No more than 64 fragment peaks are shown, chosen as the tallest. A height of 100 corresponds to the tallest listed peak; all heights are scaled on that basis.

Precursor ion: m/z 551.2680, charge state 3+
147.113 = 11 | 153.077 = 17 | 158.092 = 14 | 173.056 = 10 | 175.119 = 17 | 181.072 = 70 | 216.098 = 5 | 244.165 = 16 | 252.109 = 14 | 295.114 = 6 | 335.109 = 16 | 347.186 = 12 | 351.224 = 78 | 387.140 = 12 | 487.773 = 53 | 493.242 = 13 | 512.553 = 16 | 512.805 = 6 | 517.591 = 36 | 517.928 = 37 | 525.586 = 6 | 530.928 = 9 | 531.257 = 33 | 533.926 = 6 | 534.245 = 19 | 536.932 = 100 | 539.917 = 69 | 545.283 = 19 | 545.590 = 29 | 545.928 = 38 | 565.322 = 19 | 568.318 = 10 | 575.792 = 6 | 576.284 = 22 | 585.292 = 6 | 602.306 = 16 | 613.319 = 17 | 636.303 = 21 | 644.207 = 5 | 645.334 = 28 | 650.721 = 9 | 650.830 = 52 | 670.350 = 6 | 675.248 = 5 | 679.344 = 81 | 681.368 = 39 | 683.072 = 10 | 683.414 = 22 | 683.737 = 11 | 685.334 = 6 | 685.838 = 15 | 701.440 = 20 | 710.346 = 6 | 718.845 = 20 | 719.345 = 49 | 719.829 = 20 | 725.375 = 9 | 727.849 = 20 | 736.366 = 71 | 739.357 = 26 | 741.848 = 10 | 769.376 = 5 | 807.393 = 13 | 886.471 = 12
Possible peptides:
1. (+43.01)-HNGPNDASDGTVRLR [99%]
PTMs: carbamylation on the N-terminus; Calculated mass: 1650.7822 Da; Precursor mass error: -0.0 ppm; Bond coverage: 8 of 14; Protein: Heterogeneous nuclear ribonucleoprotein H3 (HNRNPH3, P31942); Organism: Homo sapiens
Peak identities:
147.113 = 11 unknown | 153.077 = 17 a1 | 158.092 = 14 y1-NH3 | 173.056 = 10 internal-DG | 175.119 = 17 y1 | 181.072 = 70 b1 | 216.098 = 5 unknown | 244.165 = 16 unknown | 252.109 = 14 unknown | 295.114 = 6 b2 | 335.109 = 16 b3-NH3 | 347.186 = 12 unknown | 351.224 = 78 y6^2 | 387.140 = 12 unknown | 487.773 = 53 y9^2 | 493.242 = 13 unknown | 512.553 = 16 unknown | 512.805 = 6 unknown | 517.591 = 36 unknown | 517.928 = 37 unknown | 525.586 = 6 unknown | 530.928 = 9 unknown | 531.257 = 33 unknown | 533.926 = 6 unknown | 534.245 = 19 unknown | 536.932 = 100 unknown | 539.917 = 69 unknown | 545.283 = 19 y10^2 | 545.590 = 29 precursor-NH3^3 | 545.928 = 38 precursor-NH3^3 13C | 565.322 = 19 unknown | 568.318 = 10 unknown | 575.792 = 6 unknown | 576.284 = 22 unknown | 585.292 = 6 unknown | 602.306 = 16 y11^2 | 613.319 = 17 unknown | 636.303 = 21 unknown | 644.207 = 5 unknown | 645.334 = 28 unknown | 650.721 = 9 unknown | 650.830 = 52 y12^2 | 670.350 = 6 unknown | 675.248 = 5 unknown | 679.344 = 81 y13^2 | 681.368 = 39 unknown | 683.072 = 10 unknown | 683.414 = 22 unknown | 683.737 = 11 unknown | 685.334 = 6 unknown | 685.838 = 15 unknown | 701.440 = 20 y6 | 710.346 = 6 unknown | 718.845 = 20 unknown | 719.345 = 49 unknown | 719.829 = 20 unknown | 725.375 = 9 unknown | 727.849 = 20 y14-NH3^2 | 736.366 = 71 y14^2 | 739.357 = 26 unknown | 741.848 = 10 unknown | 769.376 = 5 unknown | 807.393 = 13 unknown | 886.471 = 12 y8-NH3

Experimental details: Origin (species): Homo sapiens. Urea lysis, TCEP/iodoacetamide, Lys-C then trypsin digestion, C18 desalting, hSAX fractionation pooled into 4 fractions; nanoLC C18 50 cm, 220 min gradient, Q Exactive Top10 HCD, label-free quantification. Recorded for this sample: strain: NB4; material: cells; medium: RPMI-1640; method: label-free nanoLC-MS/MS, Q Exactive, Top10 HCD. Digest: trypsin. Method used for fragmentation: HCD.